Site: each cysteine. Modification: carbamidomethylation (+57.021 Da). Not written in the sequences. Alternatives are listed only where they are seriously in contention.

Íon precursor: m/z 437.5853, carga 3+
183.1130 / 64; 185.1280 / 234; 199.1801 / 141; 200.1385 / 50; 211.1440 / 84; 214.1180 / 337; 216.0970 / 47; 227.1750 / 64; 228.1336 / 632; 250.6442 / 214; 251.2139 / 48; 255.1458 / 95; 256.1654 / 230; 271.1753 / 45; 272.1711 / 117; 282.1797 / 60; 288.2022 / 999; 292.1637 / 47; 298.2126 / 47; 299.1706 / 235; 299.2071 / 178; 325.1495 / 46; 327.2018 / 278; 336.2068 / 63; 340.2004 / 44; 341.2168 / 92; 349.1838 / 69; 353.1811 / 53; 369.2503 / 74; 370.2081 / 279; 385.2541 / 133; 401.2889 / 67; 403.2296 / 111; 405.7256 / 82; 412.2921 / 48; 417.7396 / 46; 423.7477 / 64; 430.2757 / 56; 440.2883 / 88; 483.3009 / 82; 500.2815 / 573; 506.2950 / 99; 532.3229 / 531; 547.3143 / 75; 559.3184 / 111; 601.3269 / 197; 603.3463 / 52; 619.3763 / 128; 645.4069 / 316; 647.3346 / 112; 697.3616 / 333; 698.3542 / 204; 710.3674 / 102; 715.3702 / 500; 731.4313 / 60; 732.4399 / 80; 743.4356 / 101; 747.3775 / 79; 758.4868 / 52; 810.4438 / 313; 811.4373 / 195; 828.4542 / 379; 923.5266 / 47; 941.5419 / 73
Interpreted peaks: y2 288.20, y3 403.23, y4 500.28, y4^2+ 250.64, y5 601.33, y6 715.37, y7 828.45, y8 941.54, b2 228.13, b3 299.17, b4 370.21, y5-H2O^2+ 292.16, y6-H2O 697.36, y6-H2O^2+ 349.18, y7-H2O 810.44, y7-H2O^2+ 405.73, y8-H2O 923.53, a2 200.14, a3 271.18, internal-AI 185.13, internal-IL-CO 199.18, internal-AAA 214.12, internal-NT 216.10, internal-IL 227.18, internal-AAI 256.17, internal-AIL 298.21, internal-AAAI 327.20, internal-ILN 341.22, internal-AAIL 369.25
Top candidate: (carb)-IAAAILNTPDLR - very strong
PTMs: carbamylation on the N-terminus
Molecular formula: C57H99N17O18
Calculated monoisotopic mass: 1309.7354 Da
Cleavages seen: 9 of 11
From protein: Aspartate aminotransferase, mitochondrial (GOT2, P00505)
Species: Homo sapiens
Observed mass: 1309.734 Da

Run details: Sample origin: Homo sapiens. Recorded for this sample: strain: BT-474; material: cultured breast cancer cells; extract: full proteome, hydrophilic strong anion exchange fractionation; fraction: 5. The proteins underwent trypsin digestion. Frag. method: HCD.